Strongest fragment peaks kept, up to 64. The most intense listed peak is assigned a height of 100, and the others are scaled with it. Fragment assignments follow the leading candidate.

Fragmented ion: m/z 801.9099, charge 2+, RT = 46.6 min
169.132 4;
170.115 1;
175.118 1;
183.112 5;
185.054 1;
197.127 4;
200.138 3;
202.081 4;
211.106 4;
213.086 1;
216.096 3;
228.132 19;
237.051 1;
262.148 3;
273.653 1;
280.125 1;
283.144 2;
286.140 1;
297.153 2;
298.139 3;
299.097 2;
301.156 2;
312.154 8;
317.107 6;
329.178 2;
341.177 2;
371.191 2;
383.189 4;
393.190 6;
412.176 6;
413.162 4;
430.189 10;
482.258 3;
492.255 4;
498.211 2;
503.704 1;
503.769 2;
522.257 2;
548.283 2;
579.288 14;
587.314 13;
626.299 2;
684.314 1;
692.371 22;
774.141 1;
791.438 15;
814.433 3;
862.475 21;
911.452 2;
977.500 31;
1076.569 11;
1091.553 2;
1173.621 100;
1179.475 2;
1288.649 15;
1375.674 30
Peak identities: 175.12 -> y1, 262.15 -> y2, 393.19 -> y3, 492.26 -> y4, 579.29 -> y5, 692.37 -> y6, 791.44 -> y7, 862.48 -> y8, 977.50 -> y9, 1076.57 -> y10, 1173.62 -> y11, 587.31 -> y11^2+, 1288.65 -> y12, 1375.67 -> y13, 228.13 -> b2, 430.19 -> b4, 211.11 -> b2-NH3, 297.15 -> b3-H2O, 298.14 -> b3-NH3, 412.18 -> b4-H2O, 413.16 -> b4-NH3, 200.14 -> a2, 169.13 -> internal PV-CO, 197.13 -> internal PV, 202.08 -> internal NS, 213.09 -> internal DP, 286.14 -> internal VDA, 299.10 -> internal NSD-H2O, 312.15 -> internal DPV, 317.11 -> internal NSD, 383.19 -> internal PVDA, 482.26 -> internal PVDAV
ID: INSDPVDAVLSVMSR
ID confidence: high, 99%
PTMs: none | Precursor mass error: -1.9 ppm | Intensity explained: 89% | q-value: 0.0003

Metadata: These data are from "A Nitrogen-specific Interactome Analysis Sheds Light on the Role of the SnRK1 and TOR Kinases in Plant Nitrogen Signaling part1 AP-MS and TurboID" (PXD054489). The sample was sourced from Arabidopsis thaliana. Enzymatic digestion was performed using trypsin. The instrument used was Q Exactive.